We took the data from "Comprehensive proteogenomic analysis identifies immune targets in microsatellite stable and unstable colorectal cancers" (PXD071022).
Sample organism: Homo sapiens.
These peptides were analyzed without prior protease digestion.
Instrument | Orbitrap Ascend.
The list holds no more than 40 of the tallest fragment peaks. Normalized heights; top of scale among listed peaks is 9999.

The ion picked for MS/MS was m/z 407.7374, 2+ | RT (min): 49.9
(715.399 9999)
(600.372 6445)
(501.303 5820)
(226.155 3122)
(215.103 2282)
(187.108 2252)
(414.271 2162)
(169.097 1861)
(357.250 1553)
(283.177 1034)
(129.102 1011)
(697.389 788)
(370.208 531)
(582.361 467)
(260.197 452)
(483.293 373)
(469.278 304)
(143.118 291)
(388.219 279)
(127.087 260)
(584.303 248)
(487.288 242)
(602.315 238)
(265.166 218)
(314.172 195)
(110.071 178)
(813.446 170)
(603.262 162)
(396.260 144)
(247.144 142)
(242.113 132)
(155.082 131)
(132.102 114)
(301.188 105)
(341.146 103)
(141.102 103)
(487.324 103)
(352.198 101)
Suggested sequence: VDVSGPKL (confident)
Mods: none
Matched intensity: 87%
Backbone bonds with an ion: 7 of 7
Taxon: Homo sapiens
Precursor neutral mass: 813.460 Da
Stretches of unproven order: none
Interpreted peaks: 132.102 -> y1, 260.197 -> y2, 357.250 -> y3, 414.271 -> y4, 501.303 -> y5, 600.372 -> y6, 715.399 -> y7, 215.103 -> b2, 314.172 -> b3, 396.260 -> y4-18, 483.293 -> y5-18, 582.361 -> y6-18, 697.389 -> y7-18, 187.108 -> a2, 127.087 -> internal-GP-28, 155.082 -> internal-GP, 226.155 -> internal-PK, 242.113 -> internal-SGP, 283.177 -> internal-GPK, 370.208 -> internal-SGPK